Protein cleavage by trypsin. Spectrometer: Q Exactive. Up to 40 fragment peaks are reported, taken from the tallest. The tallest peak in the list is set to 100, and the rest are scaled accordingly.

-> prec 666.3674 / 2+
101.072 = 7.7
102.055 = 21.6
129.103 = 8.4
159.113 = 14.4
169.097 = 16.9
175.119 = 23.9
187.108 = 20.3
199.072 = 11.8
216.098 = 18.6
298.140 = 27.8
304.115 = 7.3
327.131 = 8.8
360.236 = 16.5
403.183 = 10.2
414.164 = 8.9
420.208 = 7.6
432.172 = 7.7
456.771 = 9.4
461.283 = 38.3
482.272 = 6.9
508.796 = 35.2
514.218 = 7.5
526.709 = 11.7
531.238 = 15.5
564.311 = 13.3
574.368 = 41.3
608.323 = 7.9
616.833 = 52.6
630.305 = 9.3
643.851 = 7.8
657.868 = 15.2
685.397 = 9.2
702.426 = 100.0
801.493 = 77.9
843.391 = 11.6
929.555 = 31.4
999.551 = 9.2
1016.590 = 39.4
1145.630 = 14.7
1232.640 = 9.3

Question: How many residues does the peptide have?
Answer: It has 11 residues.

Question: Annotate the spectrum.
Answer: 101.07 -> immonium Q | 102.06 -> immonium E | 159.11 -> a2 | 169.10 -> b2-H2O | 175.12 -> y1 | 187.11 -> b2 | 216.10 -> internal SQ | 298.14 -> b3-H2O | 304.12 -> internal SES | 360.24 -> y2 | 403.18 -> b4 | 432.17 -> internal SESQ | 456.77 -> y7-NH3++ | 461.28 -> y3 | 508.80 -> y8++ | 514.22 -> b5-NH3 | 531.24 -> b5 | 564.31 -> y9-H2O++ | 574.37 -> y4 | 608.32 -> y10-NH3++ | 616.83 -> y10++ | 630.31 -> b6 | 685.40 -> y5-NH3 | 702.43 -> y5 | 801.49 -> y6 | 929.56 -> y7 | 999.55 -> y8-NH3 | 1016.59 -> y8 | 1145.63 -> y9

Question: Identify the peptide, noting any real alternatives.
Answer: VSESQVQLTK(+57.02)R
How sure: 90%